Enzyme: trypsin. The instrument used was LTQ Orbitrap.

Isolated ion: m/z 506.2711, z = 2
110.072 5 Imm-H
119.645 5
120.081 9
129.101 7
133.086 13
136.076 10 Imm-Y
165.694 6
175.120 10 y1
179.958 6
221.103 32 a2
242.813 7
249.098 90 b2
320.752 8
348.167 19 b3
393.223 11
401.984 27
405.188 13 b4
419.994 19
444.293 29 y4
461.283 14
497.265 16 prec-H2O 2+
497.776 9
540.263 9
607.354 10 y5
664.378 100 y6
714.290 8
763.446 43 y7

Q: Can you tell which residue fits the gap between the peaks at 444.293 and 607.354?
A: The two peaks differ by 163.061; this matches tyrosine (Y), residue mass 163.063.

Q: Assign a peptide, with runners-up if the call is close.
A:
- (pyro)-QHVGYGLVR | 99%

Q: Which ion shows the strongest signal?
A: Assignment for m/z 664.378: y6, i.e. the last 6 residues (GYGLVR), charge 1+.

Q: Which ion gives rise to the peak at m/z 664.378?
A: It is y6 at m/z 664.378: the last 6 residues (GYGLVR), charge 1+.

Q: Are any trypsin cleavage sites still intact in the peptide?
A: None.

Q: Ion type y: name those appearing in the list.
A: y1, y4, y5, y6 and y7.